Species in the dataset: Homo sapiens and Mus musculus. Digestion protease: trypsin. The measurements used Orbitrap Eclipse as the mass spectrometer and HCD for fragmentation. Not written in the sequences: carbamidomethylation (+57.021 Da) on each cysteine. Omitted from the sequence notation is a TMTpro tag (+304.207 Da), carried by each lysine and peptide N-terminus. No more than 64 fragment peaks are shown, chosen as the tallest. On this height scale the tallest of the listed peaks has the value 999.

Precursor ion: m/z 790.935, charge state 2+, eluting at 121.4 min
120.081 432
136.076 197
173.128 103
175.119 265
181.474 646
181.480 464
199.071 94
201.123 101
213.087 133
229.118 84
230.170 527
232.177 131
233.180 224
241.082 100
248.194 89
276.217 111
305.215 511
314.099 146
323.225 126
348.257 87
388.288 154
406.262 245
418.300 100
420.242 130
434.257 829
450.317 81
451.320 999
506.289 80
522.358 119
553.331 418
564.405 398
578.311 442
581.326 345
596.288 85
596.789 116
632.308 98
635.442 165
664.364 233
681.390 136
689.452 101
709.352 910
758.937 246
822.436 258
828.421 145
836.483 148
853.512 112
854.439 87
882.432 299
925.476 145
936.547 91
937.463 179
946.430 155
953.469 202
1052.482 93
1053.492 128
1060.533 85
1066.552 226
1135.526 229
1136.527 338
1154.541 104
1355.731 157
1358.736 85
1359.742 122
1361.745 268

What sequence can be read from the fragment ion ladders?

Neutral mass 1579.855 Da (precursor m/z 790.935, 2+).

y ladder from the C-terminus, baseline water + proton = 19.018:
y1 451.320: +432.302 = K(+304.21)
y2 564.405: +113.085 = L/I
y3 635.442: +71.037 = A
y 853.512: +218.070 = possibly A + M(+15.99), or M + S (order not shown)
Interval from the last y ion to the full peptide (MH+): 727.35 = unidentified residues

b ions read from the N-terminal end; the starting point is a proton (1.007):
b1 434.257: +433.250 = E with the terminal +304.21
b2 581.326: +147.069 = F
b 946.430: +365.104 = unidentified residues
What is left from the last b ion to MH+ less water: 616.42 = unidentified residues

Between the cleavages of b 581.326 and y 853.512, by the precursor mass: 147.03 = M(+15.99)

What the steps support is EFM(+15.99)<gap 218.070>ALK; they leave the rest open. Any L could be I.

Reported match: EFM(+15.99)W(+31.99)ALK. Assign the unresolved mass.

218.070 = W(+31.99) (calculated 218.069)
Its calculated mass is 1579.857 Da, and the precursor gives 1579.855.

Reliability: 90%
Peaks accounted for: imm F 120.08, intact tag 305.22, a1 406.26, b1 434.26, y1 451.32, a2 553.33, y2 564.41, b2 581.33, y3 635.44, b3-64 664.36, precursor-64^2 758.94, y4-17 836.48, y4 853.51, b4-64 882.43, y5-64 936.55, b4 946.43, b5-64 953.47, b6-64 1066.55